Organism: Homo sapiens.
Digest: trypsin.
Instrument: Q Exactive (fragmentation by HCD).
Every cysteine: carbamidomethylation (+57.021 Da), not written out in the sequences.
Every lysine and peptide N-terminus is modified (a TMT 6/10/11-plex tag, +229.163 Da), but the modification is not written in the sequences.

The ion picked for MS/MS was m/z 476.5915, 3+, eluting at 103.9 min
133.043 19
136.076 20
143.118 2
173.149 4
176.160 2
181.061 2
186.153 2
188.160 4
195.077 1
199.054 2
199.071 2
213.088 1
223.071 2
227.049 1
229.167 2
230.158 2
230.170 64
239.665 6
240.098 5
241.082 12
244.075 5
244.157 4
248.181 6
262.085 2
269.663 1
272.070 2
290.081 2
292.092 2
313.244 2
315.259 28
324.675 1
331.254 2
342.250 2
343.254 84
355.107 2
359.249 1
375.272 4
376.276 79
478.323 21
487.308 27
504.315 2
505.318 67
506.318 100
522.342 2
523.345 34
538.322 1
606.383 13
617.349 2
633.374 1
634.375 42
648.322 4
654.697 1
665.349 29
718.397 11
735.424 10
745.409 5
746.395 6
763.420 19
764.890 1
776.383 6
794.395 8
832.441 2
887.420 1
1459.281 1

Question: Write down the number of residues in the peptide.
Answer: 7 residues.

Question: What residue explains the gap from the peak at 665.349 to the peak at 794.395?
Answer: The match is glutamate (E): gap 129.046, residue mass 129.043.

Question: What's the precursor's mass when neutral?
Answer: The expression (m/z − 1.00728) × 3 evaluates to 1426.753 Da.

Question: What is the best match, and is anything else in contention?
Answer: LYQECEK
How sure: 0.99

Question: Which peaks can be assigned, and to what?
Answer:
133.043	immonium C(cam)
136.076	immonium Y
230.170	tag ion
244.157	y2-H2O 2+
262.085	int EC-CO
272.070	int EC-H2O
290.081	int EC
315.259	a1
343.254	b1
359.249	y1-NH3
376.276	y1
478.323	a2
487.308	y2-H2O
505.318	y2
506.318	b2
606.383	a3
617.349	b3-NH3
634.375	b3
648.322	y3-NH3
665.349	y3
735.424	a4
745.409	b4-H2O
746.395	b4-NH3
763.420	b4
776.383	y4-H2O
794.395	y4

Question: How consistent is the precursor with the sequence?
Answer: m/z calculated: 476.5917. Resulting error: -0.4 ppm.

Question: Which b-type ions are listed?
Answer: b1, b2, b3 and b4.

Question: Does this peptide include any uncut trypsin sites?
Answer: No missed sites.